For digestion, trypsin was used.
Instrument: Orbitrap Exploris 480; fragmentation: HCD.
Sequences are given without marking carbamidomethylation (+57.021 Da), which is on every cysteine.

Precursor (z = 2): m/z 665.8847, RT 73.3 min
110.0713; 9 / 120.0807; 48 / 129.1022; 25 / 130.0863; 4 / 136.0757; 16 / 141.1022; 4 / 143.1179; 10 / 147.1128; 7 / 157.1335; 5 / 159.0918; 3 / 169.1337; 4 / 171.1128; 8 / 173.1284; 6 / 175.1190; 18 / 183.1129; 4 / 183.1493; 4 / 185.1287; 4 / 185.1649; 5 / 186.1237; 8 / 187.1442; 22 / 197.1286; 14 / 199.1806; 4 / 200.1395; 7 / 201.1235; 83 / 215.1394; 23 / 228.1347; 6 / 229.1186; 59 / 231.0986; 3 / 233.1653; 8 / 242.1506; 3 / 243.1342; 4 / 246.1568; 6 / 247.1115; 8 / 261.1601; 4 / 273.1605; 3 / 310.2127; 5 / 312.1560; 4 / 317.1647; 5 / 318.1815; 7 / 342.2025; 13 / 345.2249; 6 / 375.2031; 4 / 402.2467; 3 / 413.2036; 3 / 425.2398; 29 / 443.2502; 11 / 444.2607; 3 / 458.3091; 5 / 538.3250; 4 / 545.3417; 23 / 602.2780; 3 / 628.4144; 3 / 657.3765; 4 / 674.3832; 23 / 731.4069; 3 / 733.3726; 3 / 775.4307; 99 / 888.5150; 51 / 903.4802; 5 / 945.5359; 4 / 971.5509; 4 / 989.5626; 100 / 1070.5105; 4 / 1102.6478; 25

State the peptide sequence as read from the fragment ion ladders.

Precursor neutral mass is 1329.755 Da (m/z 665.8847, charge state 2+).

Reading the y ions from the C-terminus, with water plus a proton (19.018) as the start:
y1 175.1190: +156.1012 = R
y2 246.1568: +71.0378 = A
y3 345.2249: +99.0681 = V
y4 458.3091: +113.0842 = L/I
y5 545.3417: +87.0326 = S
y6 674.3832: +129.0415 = E
y7 775.4307: +101.0475 = T
y8 888.5150: +113.0843 = L/I
y9 989.5626: +101.0476 = T
y10 1102.6478: +113.0852 = L/I
Difference between MH+ and the last y ion: 228.11 = perhaps D + L/I, or E + V (order unknown)

b ladder as read from the N-terminus, with a proton (1.007) as the base:
b2 229.1186: +228.1113 = perhaps D + L/I, or E + V, or M + P (order unknown)
b3 342.2025: +113.0839 = L/I
b4 443.2502: +101.0477 = T
b6 657.3765: +214.1263 = perhaps L/I + T (order unknown)

These singly charged ions give only part of the sequence: (228.1113 Da)LTLTESLVAR. Leu and Ile weigh the same, so both are written L.

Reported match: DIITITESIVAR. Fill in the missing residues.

Gap 228.1113 -> DI (228.111)
The whole peptide comes to 1329.750 Da, against 1329.755 measured.

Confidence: 99%
Peak identities: 143.12 (int. VA-CO), 171.11 (int. VA), 175.12 (y1+), 187.14 (int. IT-CO), 197.13 (int. IT-H2O), 201.12 (a2+), 215.14 (int. IT), 229.12 (b2+), 231.10 (int. TE), 246.16 (y2+), 342.20 (b3+), 345.22 (y3+), 425.24 (b4-H2O+), 443.25 (b4+), 458.31 (y4+), 538.33 (b5-H2O+), 545.34 (y5+), 657.38 (b6+), 674.38 (y6+), 775.43 (y7+), 888.52 (y8+), 971.55 (y9-H2O+), 989.56 (y9+), 1102.65 (y10+)